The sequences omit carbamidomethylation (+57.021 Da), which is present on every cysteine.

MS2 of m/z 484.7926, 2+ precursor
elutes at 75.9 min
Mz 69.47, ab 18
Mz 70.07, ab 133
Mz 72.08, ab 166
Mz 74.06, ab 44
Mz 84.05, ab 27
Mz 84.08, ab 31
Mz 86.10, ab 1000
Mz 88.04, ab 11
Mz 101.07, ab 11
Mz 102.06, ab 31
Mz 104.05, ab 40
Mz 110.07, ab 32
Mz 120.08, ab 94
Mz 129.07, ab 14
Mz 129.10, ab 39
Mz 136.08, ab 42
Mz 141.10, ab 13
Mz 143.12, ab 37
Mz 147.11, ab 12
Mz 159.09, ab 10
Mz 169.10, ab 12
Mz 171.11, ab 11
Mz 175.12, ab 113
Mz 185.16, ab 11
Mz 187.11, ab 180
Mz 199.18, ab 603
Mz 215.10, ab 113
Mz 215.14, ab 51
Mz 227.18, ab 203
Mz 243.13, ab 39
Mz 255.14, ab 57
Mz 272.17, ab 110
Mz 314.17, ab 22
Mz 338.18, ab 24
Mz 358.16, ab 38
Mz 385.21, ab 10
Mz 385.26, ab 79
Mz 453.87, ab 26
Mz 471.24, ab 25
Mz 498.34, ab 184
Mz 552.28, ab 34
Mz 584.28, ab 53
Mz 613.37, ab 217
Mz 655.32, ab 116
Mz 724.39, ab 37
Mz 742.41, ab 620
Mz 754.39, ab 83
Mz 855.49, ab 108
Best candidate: LLEDILPR
Reliability: 99%
Mods: none; Chemical formula: C44H77N11O13; Monoisotopic mass: 967.5702 Da; Precursor error: +0.4 ppm; Backbone bonds with an ion: 7 of 7; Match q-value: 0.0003; Protein: Blue-light-activated histidine kinase (EHO51_02155, A0A3G8M3Y6); Precursor neutral mass: 967.571 Da
Interpreted peaks:
mz,ion
70.07,imm P
84.05,imm E-H2O
86.10,imm L/I
88.04,imm D
102.06,imm E
175.12,y1
199.18,a2
215.14,int. LE-CO
227.18,b2
243.13,int. LE
255.14,y2-NH3
272.17,y2
358.16,int. LED
385.26,y3
471.24,b4
498.34,y4
613.37,y5
724.39,y6-H2O
742.41,y6
855.49,y7

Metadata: Sample organism: Methylocystis hydrogenophila. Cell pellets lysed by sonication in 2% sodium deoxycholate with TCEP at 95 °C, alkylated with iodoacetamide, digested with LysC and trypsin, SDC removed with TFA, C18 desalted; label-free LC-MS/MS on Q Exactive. The sample: strain: SC2; material: cells. The proteins underwent trypsin digestion. Spectrometer: Q Exactive.